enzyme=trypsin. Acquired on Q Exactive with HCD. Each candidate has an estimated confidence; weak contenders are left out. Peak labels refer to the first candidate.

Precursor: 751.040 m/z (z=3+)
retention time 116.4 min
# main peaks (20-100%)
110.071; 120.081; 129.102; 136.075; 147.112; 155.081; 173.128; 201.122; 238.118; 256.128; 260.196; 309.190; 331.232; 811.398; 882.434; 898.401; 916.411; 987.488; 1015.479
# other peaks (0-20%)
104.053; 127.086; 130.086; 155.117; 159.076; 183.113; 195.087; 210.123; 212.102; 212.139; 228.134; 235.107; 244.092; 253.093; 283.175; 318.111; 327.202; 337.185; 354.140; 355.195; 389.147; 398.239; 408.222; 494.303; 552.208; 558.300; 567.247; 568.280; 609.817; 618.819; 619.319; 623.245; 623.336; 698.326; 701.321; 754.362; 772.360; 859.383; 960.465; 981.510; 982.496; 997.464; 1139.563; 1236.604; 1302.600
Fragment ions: 147.112: y1+; 260.196: y2+; 331.232: y3+; 623.336: y5+; 811.398: y7+; 882.434: y8+; 981.510: y9+; 1139.563: y11+; 618.819: y12++; 201.122: b2+; 701.321: b6+; 772.360: b7+; 859.383: b8+; 916.411: b9+; 1015.479: b10+; 129.102: y1-H2O+; 130.086: y1-NH3+; 183.113: b2-H2O+; 568.280: b5-H2O+; 898.401: b9-H2O+; 997.464: b10-H2O+; 173.128: a2+; 987.488: a10+; 127.086: int(PG-CO); 155.081: int(PG); 159.076: int(AS); 228.134: int(VAG); 235.107: int(YA); 238.118: int(PGT-H2O); 253.093: int(HD); 256.128: int(PGT); 318.111: int(GME); 354.140: int(THD); 355.195: int(VPGT); 389.147: int(AGME); 104.053: M immonium; 110.071: H immonium; 120.081: F immonium; 136.075: Y immonium; 619.319: y12++ 13C
Shortlist: {"SLFTHDASGVPGTVAGMEYALK": "99%"}
Measured neutral mass: 2250.098 Da